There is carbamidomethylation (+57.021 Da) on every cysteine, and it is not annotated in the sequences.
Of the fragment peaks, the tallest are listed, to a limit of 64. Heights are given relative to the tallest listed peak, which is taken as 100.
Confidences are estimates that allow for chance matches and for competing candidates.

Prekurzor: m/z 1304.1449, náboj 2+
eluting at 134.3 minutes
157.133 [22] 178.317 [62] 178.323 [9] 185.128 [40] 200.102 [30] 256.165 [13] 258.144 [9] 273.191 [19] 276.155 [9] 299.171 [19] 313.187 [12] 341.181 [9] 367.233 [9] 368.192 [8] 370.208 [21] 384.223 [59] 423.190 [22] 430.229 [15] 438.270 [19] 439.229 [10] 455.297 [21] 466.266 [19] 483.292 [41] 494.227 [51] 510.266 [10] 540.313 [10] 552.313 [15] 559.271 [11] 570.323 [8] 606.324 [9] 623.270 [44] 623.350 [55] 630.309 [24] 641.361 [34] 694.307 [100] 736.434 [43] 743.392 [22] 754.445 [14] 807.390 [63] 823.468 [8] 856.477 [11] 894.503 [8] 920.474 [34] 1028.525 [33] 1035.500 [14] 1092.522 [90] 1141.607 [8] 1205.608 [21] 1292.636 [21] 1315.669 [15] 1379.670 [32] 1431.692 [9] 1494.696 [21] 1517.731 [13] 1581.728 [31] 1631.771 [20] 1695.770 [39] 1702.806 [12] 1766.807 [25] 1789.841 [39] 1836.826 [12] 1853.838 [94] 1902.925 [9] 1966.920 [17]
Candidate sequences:
* AIAQVGTISANSDSSIGDIIAEAM(+15.99)EK, 0.99
Mods: oxidation on M24 | Formula: C108H183N29O43S | Calculated monoisotopic mass: 2606.2745 Da | Mass error: +0.3 ppm | Matched intensity: 87% | Bonds covered: 23 of 25 | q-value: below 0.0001 | Order not shown by the fragments: A1-I2, E25-K26
Annotated peaks: a2+ = 157.133, b2+ = 185.128, internal AQ = 200.102, b3+ = 256.165, y2-H2O+ = 258.144, y2+ = 276.155, internal AQV = 299.171, internal IAQ = 313.187, b4+ = 384.223, y3+ = 423.190, y4-CH4SO+ = 430.229, a5+ = 455.297, b5-NH3+ = 466.266, b5+ = 483.292, y4+ = 494.227, b6+ = 540.313, y5-CH4SO+ = 559.271, y5+ = 623.270, b7-H2O+ = 623.350, y6-CH4SO+ = 630.309, b7+ = 641.361, y6+ = 694.307, b8-H2O+ = 736.434, y7-CH4SO+ = 743.392, b8+ = 754.445, y7+ = 807.390, b9-H2O+ = 823.468, y8-CH4SO+ = 856.477, b10-H2O+ = 894.503, y8+ = 920.474, y10-CH4SO+ = 1028.525, y9+ = 1035.500, y10+ = 1092.522, y11-CH4SO+ = 1141.607, y11+ = 1205.608, y12+ = 1292.636, y13-CH4SO+ = 1315.669, y13+ = 1379.670, y14+ = 1494.696, y15-CH4SO+ = 1517.731, y15+ = 1581.728, y16-CH4SO+ = 1631.771, y16+ = 1695.770, y17-CH4SO+ = 1702.806, y17+ = 1766.807, y18-CH4SO+ = 1789.841, y18-NH3+ = 1836.826, y18+ = 1853.838, y19-CH4SO+ = 1902.925, y19+ = 1966.920

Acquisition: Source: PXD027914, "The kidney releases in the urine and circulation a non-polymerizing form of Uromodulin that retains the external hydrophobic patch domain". Conditions of this sample: organism: Homo sapiens; method: Orbitrap Fusion Lumos, trypsin digest, EThcD. Protein digestion was performed with trypsin. The fragmentation method was HCD.